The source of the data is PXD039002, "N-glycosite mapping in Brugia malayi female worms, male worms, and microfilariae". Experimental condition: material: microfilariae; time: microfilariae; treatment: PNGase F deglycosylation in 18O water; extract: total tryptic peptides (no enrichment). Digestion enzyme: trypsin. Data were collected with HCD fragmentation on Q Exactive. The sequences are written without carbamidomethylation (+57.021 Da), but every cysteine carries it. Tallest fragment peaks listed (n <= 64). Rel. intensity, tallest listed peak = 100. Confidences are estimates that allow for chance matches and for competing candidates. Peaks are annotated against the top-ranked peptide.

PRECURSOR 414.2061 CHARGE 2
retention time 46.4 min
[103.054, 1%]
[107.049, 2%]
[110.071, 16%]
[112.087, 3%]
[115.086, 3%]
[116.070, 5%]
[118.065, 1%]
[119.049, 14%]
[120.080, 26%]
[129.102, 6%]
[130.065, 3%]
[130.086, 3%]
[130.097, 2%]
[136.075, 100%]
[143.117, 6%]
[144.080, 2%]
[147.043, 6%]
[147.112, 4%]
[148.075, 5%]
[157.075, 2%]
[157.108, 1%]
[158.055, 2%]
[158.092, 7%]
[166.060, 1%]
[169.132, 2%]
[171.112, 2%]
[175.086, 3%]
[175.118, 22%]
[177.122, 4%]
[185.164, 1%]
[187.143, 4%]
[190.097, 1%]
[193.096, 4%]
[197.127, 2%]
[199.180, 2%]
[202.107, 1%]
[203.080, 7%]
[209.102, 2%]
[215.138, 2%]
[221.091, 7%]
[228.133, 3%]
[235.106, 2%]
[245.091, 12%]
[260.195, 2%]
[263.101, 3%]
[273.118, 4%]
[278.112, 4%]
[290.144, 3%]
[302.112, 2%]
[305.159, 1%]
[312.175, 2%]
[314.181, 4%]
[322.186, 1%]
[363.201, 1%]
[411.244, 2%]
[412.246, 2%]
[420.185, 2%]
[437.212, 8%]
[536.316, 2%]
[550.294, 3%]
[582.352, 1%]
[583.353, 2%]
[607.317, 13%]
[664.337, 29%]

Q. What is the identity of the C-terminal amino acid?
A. It is arginine (R).

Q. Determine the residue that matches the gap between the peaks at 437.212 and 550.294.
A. Gap of 113.082 observed, consistent with residue mass 113.084 for leucine or isoleucine (L/I).

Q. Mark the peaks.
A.
mz,ion
175.118,y(1)
290.144,y(2)
437.212,y(3)
550.294,y(4)
607.317,y(5)
664.337,y(6)
221.091,b(2)
278.112,b(3)
157.108,y(1)-18
158.092,y(1)-17
273.118,y(2)-17
420.185,y(3)-17
203.080,b(2)-18
193.096,a(2)
143.117,internal GL-28
171.112,internal GL
228.133,internal GGL
235.106,internal FD-28
263.101,internal FD
112.087,imm(R-17)
120.080,imm(F)
136.075,imm(Y)

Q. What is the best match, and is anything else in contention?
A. YGGLFDR (99%)

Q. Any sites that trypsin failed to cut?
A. There are none.